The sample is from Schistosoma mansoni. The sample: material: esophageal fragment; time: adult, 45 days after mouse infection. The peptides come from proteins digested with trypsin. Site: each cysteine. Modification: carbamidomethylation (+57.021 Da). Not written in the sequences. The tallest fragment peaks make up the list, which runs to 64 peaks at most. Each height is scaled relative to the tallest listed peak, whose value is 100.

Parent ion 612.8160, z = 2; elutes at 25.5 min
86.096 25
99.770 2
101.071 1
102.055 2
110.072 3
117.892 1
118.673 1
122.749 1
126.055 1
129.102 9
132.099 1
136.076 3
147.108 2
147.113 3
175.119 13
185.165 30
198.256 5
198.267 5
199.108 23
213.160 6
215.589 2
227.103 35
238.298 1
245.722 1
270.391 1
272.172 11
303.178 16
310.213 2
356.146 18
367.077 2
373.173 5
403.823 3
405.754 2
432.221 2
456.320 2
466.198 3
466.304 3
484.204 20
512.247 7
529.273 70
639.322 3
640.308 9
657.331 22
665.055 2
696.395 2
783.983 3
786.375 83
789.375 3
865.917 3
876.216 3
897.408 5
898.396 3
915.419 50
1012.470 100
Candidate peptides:
  LVPEEQPEQR: very strong, 99%
Theoretical neutral mass: 1223.6146 Da; Share of listed intensity explained: 86%; Backbone bonds with an ion: 8 of 9; Source protein: Putative methionyl-tRNA synthetase (G4V705); Species: Schistosoma mansoni; Measured neutral mass: 1223.617 Da; Stretches of unproven order: L1-V2
Assignments:
mz,ion
86.096,immonium L/I
101.071,immonium Q
102.055,immonium E
175.119,y1
185.165,a2
199.108,internal-PE-CO
213.160,b2
227.103,internal-PE
303.178,y2
310.213,b3
356.146,internal-PEE
432.221,y3
484.204,internal-PEEQ
512.247,y4-NH3
529.273,y4
639.322,y5-H2O
640.308,y5-NH3
657.331,y5
786.375,y6
897.408,y7-H2O
898.396,y7-NH3
915.419,y7
1012.470,y8